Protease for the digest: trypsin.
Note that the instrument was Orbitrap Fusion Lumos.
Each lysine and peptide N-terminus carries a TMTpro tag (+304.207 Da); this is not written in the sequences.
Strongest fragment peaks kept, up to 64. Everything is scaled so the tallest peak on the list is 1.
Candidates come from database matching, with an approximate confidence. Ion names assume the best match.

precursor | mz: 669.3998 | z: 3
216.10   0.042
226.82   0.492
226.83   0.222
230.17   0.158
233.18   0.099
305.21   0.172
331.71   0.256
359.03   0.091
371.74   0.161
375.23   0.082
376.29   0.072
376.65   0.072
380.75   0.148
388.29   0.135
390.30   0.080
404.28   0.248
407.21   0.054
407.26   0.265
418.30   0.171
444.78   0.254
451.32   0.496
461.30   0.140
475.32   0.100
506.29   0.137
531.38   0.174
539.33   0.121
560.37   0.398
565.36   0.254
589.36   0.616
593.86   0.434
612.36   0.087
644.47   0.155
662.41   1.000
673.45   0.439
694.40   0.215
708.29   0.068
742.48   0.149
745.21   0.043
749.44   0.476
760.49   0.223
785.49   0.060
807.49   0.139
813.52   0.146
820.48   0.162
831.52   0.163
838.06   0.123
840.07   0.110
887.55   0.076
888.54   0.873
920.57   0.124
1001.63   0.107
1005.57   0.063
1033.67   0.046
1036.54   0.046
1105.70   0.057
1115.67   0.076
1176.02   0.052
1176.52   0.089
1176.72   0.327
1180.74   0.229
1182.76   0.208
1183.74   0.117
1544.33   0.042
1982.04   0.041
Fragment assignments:
* 451.32 = y1
* 565.36 = y2
* 662.41 = y3
* 331.71 = y3++
* 749.44 = y4
* 375.23 = y4++
* 820.48 = y5
* 1005.57 = y7
* 404.28 = b1
* 461.30 = b2
* 560.37 = b3
* 673.45 = b4
* 760.49 = b5
* 831.52 = b6
* 888.54 = b7
* 1001.63 = b8
* 1115.67 = b9
* 742.48 = b5-H2O
* 813.52 = b6-H2O
* 376.29 = a1
* 216.10 = int. SAG
* 305.21 = whole tag
Likeliest peptide: VGVLSAGINAASPNK (confidence 0.99)
Chemical formula: C76[13C]14H154N20[15N]4O26
Intensity explained: 48%
Bond coverage: 14 of 14
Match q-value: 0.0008
From protein: Maltose/maltodextrin-binding periplasmic protein (malE, P0AEX9)
Protein positions: 285-299
Species: Escherichia coli
Measured neutral mass: 2005.178 Da
Termini: one end was not made by the enzyme